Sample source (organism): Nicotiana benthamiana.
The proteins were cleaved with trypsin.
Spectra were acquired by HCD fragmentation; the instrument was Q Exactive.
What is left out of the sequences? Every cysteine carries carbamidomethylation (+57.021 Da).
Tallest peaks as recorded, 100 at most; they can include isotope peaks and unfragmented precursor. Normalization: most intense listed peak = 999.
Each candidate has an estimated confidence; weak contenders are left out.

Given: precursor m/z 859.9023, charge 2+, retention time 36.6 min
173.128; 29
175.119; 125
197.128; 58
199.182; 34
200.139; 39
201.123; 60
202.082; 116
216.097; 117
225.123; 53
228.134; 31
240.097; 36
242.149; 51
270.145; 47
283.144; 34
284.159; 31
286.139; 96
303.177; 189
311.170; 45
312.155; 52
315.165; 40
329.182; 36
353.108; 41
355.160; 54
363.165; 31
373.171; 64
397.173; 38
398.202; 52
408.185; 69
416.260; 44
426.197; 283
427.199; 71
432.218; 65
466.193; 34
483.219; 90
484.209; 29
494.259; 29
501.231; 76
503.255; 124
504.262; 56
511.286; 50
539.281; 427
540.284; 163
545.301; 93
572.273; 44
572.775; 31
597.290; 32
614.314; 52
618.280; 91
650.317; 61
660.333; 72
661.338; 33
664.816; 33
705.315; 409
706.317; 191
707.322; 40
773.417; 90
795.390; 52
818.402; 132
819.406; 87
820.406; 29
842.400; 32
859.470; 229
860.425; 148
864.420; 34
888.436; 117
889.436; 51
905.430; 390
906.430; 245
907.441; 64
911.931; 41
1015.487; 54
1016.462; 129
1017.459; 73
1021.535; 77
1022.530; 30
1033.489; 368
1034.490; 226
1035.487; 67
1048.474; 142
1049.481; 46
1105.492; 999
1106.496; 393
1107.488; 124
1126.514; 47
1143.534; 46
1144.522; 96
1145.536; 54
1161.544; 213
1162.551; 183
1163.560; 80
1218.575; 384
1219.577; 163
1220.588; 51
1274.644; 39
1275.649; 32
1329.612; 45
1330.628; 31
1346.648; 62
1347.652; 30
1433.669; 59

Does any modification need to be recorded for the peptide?
No, none to report.

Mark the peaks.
{"175.12": "y1 +R", "303.18": "y2 +Q", "416.26": "y3 +L", "545.30": "y4 +E", "660.33": "y5 +D", "773.42": "y6 +L", "888.44": "y7 +D", "1048.47": "y8 +C", "1105.49": "y9 +G", "1218.58": "y10 +I", "1346.65": "y11 +Q", "1433.67": "y12 +S", "286.14": "b3 +GDL", "373.17": "b4 +S", "501.23": "b5 +Q", "614.31": "b6 +I", "1329.61": "y11-17", "664.82": "y11-18(2+)", "355.16": "b4-18", "483.22": "b5-18", "484.21": "b5-17", "597.29": "b6-17", "661.34": "y5 13C", "889.44": "y7 13C", "1049.48": "y8 13C", "1106.50": "y9 13C", "1219.58": "y10 13C", "1220.59": "y10 13C2", "1347.65": "y11 13C"}

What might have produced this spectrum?
GDLSQIGCDLDELQR
Confidence: confident, 99%
Alternatives: -
Probable second peptide in the scan: QISNLQQSISDAEQR [z=2] - b2 242.15, b3 329.18, y3 432.22, y4 503.26, y5 618.28, y6 705.32, y7 818.40, y8 905.43, y9 1033.49, y10 1161.54